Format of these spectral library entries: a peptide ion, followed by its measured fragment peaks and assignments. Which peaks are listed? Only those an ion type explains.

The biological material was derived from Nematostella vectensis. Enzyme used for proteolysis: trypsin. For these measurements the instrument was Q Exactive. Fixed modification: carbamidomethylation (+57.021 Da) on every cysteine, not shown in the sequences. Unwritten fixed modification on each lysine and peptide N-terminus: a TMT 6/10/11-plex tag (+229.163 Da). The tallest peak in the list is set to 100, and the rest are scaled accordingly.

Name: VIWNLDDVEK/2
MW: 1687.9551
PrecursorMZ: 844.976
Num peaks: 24
102.054 3 Imm-E
230.167 100 whole tag
301.240 24 a1
329.234 50 b1
376.271 36 y1
414.322 5 a2
442.317 32 b2
505.312 10 y2
600.398 3 a3
604.379 20 y3
628.395 11 b3
719.404 14 y4
742.436 11 b4
834.431 12 y5
855.517 3 b5
947.513 8 y6
970.543 9 b6
1044.520 3 y7-NH3
1061.556 14 y7
1085.568 14 b7
1184.635 5 b8
1247.632 18 y8
1313.678 5 b9
1360.714 14 y9
ID confidence: 0.99